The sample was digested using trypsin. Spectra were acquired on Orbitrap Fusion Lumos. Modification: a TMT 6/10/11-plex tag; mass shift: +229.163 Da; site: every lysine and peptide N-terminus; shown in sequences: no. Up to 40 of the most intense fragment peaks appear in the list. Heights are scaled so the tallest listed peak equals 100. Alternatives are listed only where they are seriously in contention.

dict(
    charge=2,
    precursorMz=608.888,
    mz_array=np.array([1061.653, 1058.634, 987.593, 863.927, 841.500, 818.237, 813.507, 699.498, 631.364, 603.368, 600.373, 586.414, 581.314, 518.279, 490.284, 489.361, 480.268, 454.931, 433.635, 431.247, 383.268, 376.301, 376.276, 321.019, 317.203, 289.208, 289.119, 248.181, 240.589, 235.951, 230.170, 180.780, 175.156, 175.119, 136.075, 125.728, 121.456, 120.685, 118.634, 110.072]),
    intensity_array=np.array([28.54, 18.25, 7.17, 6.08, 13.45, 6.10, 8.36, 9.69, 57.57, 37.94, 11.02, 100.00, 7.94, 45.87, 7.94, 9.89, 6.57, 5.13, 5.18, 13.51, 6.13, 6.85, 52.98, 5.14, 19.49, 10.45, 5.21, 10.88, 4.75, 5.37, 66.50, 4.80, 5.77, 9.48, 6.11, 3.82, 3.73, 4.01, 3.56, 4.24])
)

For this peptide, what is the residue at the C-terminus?
K (lysine).

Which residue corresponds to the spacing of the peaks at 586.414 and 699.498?
Gap of 113.084 observed, consistent with residue mass 113.084 for leucine or isoleucine (L/I).

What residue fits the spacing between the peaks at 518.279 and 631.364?
The spacing comes out at 113.085. That corresponds to leucine or isoleucine (L/I), residue mass 113.084.

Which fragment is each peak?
{"y1": 376.276, "y2": 489.361, "y3": 586.414, "y4": 699.498, "b1": 317.203, "b2": 431.247, "b3": 518.279, "b4": 631.364, "b6": 841.500, "a1": 289.208, "a3": 490.284, "a4": 603.368, "a6": 813.507, "prec-NH3++": 600.373, "whole tag": 230.170}

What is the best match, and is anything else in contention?
SNSLPIK
Estimated probability: 0.95